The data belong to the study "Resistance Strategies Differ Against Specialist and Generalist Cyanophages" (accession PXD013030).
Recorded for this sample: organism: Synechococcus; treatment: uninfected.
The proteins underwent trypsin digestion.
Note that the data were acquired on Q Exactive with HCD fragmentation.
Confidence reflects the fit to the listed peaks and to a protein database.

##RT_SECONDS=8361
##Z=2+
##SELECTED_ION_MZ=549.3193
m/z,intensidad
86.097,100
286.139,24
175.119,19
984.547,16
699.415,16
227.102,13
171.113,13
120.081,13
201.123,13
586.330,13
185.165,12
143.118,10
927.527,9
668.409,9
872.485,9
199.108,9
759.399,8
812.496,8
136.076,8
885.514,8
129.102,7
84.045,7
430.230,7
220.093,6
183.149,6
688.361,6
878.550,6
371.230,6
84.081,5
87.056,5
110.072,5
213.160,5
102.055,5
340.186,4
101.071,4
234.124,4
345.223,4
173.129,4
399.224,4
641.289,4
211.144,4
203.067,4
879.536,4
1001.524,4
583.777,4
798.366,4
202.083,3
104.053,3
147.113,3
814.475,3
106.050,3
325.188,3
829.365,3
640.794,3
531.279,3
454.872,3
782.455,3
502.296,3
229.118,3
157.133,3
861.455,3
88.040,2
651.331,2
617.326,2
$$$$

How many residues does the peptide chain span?
10 residues.

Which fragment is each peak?
106.050 y1, 220.093 y2, 430.230 y4, 586.330 y5, 699.415 y6, 812.496 y7, 927.527 y8, 984.547 y9, 171.113 b2, 286.139 b3, 399.224 b4, 668.409 b6, 878.550 b8, 88.040 y1-H2O, 202.083 y2-H2O, 203.067 y2-NH3, 143.118 a2, 371.230 a4, 183.149 int PL-CO, 201.123 int DL-CO, 211.144 int PL, 229.118 int DL, 325.188 int PLN, 86.097 imm(L/I), 87.056 imm(N)

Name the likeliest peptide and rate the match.
1. LGDLLRPLNS (firm, 99%)

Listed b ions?
b2, b3, b4, b6 and b8.